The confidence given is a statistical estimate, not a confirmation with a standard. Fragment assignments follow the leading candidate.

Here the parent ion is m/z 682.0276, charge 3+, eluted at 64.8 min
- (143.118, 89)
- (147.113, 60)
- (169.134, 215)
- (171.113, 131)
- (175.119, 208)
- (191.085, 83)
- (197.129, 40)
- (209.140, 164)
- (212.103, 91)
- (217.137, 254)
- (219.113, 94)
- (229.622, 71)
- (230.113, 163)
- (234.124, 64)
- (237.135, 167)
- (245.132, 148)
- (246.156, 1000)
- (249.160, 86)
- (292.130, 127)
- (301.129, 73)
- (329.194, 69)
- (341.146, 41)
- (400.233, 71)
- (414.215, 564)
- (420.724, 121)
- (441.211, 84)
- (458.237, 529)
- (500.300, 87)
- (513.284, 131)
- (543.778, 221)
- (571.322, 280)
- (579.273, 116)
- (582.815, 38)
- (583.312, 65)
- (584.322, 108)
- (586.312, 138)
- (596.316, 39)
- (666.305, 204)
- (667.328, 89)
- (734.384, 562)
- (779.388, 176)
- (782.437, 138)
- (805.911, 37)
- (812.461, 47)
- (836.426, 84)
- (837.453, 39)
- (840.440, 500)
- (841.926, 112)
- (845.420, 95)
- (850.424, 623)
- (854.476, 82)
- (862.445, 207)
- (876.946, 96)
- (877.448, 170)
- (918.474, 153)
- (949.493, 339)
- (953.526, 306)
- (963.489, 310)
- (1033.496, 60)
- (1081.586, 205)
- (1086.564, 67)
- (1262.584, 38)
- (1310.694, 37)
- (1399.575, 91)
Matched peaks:
175.119  y1 +R
246.156  y2 +A
458.237  y4 +PD
229.622  y4 2+
571.322  y5 +L
734.384  y6 +Y
862.445  y7 +Q
963.489  y8 +T
245.132  b2 +IM
500.300  b4 +VR
840.440  b7 +PNE
420.724  b7 2+
953.526  b8 +L
1081.586  b9 +Q
1310.694  b11 +TQ
441.211  y4-NH3
845.420  y7-NH3
582.815  b10-H2O 2+
583.312  b10-NH3 2+
217.137  a2
212.103  internal-PN
230.113  internal-QT
292.130  internal-QY
341.146  internal-PNE
Possible sequences:
1) IMVRPNELQTQYLPDAR	0.99
Modifications: none | Molecular formula: C89H146N26O27S | Theoretical neutral mass: 2043.0571 Da | Error: +1.9 ppm | Share of listed intensity explained: 51% | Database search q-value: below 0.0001 | Protein match: ABC-type transport auxiliary lipoprotein component domain-containing protein (Pden_2314, A1B4G1) | Species: Paracoccus denitrificans | Precursor neutral mass: 2043.061 Da | Stretches of unproven order: I1-M2, V3-R4, P5-E7, P14-D15

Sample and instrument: Sample source (organism): Paracoccus denitrificans PD1222. Sample conditions: strain: PD1222; material: cells; time: mid-exponential phase; extract: SDS lysate, tryptic peptides (SP3). Peptides were produced with trypsin as the protease. Which instrument? Q Exactive.